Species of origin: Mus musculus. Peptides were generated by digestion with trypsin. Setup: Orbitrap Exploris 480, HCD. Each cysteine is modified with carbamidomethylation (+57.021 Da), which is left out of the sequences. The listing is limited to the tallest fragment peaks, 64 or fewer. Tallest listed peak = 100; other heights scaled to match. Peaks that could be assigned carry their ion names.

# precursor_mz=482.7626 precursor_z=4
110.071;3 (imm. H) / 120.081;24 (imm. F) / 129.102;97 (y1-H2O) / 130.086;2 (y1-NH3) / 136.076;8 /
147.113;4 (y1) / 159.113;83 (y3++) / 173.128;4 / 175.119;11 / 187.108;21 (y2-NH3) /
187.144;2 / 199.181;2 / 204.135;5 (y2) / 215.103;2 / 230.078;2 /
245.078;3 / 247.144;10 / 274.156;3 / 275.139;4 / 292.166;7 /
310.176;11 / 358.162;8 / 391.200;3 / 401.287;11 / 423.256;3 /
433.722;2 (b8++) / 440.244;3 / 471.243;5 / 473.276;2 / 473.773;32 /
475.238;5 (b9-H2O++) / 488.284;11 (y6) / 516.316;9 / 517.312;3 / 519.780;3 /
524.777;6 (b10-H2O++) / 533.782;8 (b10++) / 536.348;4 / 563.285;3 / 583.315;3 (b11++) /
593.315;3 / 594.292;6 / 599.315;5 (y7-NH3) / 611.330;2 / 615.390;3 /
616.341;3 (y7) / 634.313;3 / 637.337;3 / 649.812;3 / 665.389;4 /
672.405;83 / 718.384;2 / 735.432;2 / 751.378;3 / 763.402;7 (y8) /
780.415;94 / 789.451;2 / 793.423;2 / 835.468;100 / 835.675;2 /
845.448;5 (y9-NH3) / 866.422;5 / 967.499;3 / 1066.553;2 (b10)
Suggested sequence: VKHEVSGETVVFQGGGLGK (0.99)
Modifications: none
Calculated monoisotopic mass: 1927.0163 Da
Intensity explained: 38%
Bond coverage: 8 of 18
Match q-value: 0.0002
Protein match: Proteasome adapter and scaffold protein ECM29 (Ecpas, Q6PDI5)
Protein positions: 1033-1051
Protein's organism: Mus musculus
Precursor neutral mass: 1927.021 Da
Order taken from the database: V1-E8, T9-V10
Probably mixed in: KYGVDLIR, charge 2, m/z 482.29; its peaks: y1 175.12, b2 292.17, y3 401.29, y4 516.32, b5 563.29, y6 672.41, b7 789.45, y7 835.47